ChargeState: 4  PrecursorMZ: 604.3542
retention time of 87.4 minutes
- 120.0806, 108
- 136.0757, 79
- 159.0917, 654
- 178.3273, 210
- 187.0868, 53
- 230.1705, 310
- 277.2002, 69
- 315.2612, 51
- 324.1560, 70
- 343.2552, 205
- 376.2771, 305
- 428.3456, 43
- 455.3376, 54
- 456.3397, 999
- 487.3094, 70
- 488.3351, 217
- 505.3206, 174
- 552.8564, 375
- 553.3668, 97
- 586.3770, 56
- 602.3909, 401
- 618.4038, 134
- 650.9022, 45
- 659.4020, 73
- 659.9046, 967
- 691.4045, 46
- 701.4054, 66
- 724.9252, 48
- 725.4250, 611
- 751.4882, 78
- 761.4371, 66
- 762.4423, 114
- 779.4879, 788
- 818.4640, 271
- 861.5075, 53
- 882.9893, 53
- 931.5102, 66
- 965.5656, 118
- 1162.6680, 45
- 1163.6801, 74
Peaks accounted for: 376.2771 y1; 505.3206 y2; 618.4038 y3; 488.3351 y4 2+; 552.8564 y5 2+; 602.3909 y6 2+; 659.9046 y7 2+; 725.4250 y8 2+; 818.4640 y9 2+; 882.9893 y10 2+; 931.5102 y11 2+; 343.2552 b1; 456.3397 b2; 779.4879 b5; 965.5656 b6; 487.3094 y2-H2O; 650.9022 y7-H2O 2+; 315.2612 a1; 428.3456 a2; 751.4882 a5; 324.1560 internal PPE; 586.3770 internal VEK[TMT6plex]; 701.4054 internal DVEK[TMT6plex]; 159.0917 immonium W; 230.1705 intact tag
Leading candidate: [TMT6plex]-LLPPEWMDVEK[TMT6plex]LEK[TMT6plex] (99%)
Molecular formula: C104[13C]12H187N20[15N]3O29S | Theoretical neutral mass: 2413.3899 Da | Mass error: -0.9 ppm | Protein: DNA replication complex GINS protein PSF2 (GINS2, Q9Y248) | Protein positions: 60-73 | Protein's organism: Homo sapiens | Measured neutral mass: 2413.388 Da

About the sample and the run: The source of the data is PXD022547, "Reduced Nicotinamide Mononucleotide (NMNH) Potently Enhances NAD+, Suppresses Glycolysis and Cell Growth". Sample origin: Homo sapiens. Proteins extracted in 8 M urea, reduced, alkylated, trypsin digested 14 h, TMT sixplex labelled, pooled, desalted, HPLC fractionated; nano-LC-MS/MS on Orbitrap Fusion Lumos in data-dependent acquisition. The sample: material: cultured cells. The digestion used trypsin. Precursors were fragmented using HCD; instrument: Orbitrap Fusion Lumos.